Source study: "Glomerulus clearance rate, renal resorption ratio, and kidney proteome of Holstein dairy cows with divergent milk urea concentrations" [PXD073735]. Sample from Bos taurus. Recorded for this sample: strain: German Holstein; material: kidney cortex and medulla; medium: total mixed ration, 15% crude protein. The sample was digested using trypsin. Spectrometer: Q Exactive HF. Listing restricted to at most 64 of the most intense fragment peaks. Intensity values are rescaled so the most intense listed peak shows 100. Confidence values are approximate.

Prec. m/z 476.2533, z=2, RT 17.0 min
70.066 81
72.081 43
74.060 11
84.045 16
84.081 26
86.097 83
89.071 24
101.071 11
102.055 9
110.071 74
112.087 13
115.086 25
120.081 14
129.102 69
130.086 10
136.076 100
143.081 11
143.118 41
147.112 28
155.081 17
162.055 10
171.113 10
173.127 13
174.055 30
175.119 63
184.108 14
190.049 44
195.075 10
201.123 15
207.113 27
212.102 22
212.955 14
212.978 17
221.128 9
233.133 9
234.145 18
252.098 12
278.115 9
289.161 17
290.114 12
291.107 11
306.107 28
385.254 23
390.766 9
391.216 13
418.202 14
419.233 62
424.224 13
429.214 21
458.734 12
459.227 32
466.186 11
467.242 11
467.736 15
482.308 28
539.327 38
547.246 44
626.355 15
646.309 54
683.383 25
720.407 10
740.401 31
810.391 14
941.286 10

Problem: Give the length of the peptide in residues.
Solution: The peptide has 10 residues.

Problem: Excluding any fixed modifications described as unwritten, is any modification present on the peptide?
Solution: No, none.

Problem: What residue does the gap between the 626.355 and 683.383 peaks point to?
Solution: The match is glycine (G): gap 57.028, residue mass 57.021.

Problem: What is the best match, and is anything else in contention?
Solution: NPGGSGPPLR (confidence 0.99)

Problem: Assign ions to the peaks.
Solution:
imm(P) 70.066
imm(L/I) 86.097
imm(R-NH3) 112.087
y1 175.119
a2 184.108
b2-NH3 195.075
b2 212.102
b3-NH3 252.098
y3 385.254
y9^2 419.233
p-H2O^2 467.242
p-NH3^2 467.736
y4 482.308
y5 539.327
y6 626.355
y7 683.383
y8 740.401

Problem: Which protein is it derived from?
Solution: Syntaxin-12 (STX12, A7MAZ2), residues 11 to 20.

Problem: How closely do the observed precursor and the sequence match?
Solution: A theoretical m/z of 476.2540 puts the error at -1.4 ppm.

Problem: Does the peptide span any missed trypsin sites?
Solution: None present.